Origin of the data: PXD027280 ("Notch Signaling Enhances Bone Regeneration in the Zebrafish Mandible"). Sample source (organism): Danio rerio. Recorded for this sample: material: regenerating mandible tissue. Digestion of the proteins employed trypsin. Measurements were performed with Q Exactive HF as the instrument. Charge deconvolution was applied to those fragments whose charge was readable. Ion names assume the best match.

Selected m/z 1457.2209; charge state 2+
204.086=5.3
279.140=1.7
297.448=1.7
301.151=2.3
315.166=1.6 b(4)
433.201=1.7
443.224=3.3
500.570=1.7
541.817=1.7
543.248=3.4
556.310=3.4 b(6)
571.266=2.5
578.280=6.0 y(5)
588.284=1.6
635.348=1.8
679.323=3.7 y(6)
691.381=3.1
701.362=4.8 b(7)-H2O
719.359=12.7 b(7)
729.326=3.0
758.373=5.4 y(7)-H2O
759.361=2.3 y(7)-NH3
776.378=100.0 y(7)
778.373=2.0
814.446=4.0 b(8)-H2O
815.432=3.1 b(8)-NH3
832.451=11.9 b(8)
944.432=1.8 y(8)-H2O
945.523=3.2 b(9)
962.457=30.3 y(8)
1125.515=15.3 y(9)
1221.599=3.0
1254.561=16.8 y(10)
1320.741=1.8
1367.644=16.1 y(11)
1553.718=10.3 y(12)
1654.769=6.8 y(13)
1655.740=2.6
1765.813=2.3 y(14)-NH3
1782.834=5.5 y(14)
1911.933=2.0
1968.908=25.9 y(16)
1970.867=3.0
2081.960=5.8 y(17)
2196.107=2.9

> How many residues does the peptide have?
25 residues long.

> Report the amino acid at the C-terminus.
Lysine, K.

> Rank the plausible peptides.
LGGSLQYILGEQTWIEYWPTSQESK
Estimated confidence: very strong
Lower-ranked matches: -

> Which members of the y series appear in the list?
y5, y6, y7, y8, y9, y10, y11, y12, y13, y14, y16 and y17.